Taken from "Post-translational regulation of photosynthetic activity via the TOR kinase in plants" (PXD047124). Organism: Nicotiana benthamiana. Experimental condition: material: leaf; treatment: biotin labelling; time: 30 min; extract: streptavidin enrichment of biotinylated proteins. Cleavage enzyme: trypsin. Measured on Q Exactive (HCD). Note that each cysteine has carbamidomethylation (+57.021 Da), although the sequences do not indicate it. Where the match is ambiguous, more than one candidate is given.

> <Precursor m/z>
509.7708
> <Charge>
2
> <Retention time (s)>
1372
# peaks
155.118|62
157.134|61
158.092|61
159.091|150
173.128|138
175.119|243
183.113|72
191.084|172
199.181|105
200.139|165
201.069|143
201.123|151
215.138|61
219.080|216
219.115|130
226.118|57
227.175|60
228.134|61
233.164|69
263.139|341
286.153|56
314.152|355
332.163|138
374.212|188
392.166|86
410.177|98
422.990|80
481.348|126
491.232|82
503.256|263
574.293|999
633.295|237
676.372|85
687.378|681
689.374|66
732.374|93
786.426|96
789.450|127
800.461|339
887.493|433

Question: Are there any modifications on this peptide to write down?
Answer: No modification to report.

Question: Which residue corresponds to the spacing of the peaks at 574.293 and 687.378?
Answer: That is a gap of 113.085, so it matches leucine or isoleucine (L/I) (residue mass 113.084).

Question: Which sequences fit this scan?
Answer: MSLLAEAQR, firm

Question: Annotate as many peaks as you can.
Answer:
y5	574.293
y6	687.378
y8	887.493
b3-H2O	314.152
y7	800.461
y4	503.256
y1	175.119
b2	219.080
y3	374.212
a2	191.084
internal SL	201.123
b2-H2O	201.069
internal SL-CO	173.128
b3	332.163
internal LL-CO	199.181
internal SL-H2O	183.113
y1-NH3	158.092
internal LL	227.175
y2-NH3	286.153

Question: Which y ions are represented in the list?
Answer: y1, y3, y4, y5, y6, y7 and y8.